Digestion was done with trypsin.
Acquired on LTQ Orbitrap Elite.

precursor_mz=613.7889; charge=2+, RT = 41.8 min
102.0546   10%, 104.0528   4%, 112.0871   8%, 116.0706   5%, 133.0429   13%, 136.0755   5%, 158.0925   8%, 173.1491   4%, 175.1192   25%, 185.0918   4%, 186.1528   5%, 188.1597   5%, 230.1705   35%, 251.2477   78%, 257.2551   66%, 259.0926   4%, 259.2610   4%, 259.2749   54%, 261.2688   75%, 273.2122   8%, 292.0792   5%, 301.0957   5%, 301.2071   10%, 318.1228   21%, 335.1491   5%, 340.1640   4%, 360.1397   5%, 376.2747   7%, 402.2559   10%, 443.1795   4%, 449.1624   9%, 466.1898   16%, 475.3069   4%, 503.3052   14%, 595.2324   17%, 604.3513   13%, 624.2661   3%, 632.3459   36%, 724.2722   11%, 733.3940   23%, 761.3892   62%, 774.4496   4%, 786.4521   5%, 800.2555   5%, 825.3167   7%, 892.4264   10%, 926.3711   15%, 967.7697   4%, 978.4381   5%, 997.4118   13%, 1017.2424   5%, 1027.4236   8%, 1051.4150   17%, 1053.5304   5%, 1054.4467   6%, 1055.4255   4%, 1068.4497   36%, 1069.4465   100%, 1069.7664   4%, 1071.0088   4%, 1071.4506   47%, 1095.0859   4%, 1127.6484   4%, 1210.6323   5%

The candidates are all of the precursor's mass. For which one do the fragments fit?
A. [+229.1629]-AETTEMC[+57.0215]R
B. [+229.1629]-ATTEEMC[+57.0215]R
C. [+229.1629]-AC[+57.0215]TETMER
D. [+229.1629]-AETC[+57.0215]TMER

B, which is [+229.1629]-ATTEEMC[+57.0215]R.

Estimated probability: 99%
Fragment assignments:
- 102.0546: immonium E
- 104.0528: immonium M
- 112.0871: immonium R-NH3
- 133.0429: immonium C(cam)
- 158.0925: y1-NH3
- 175.1192: y1
- 230.1705: whole tag
- 273.2122: a1
- 301.2071: b1
- 318.1228: y2-NH3
- 335.1491: y2
- 360.1397: internal TEE
- 402.2559: b2
- 449.1624: y3-NH3
- 466.1898: y3
- 475.3069: a3
- 503.3052: b3
- 595.2324: y4
- 604.3513: a4
- 632.3459: b4
- 724.2722: y5
- 733.3940: a5
- 761.3892: b5
- 825.3167: y6
- 892.4264: b6
- 926.3711: y7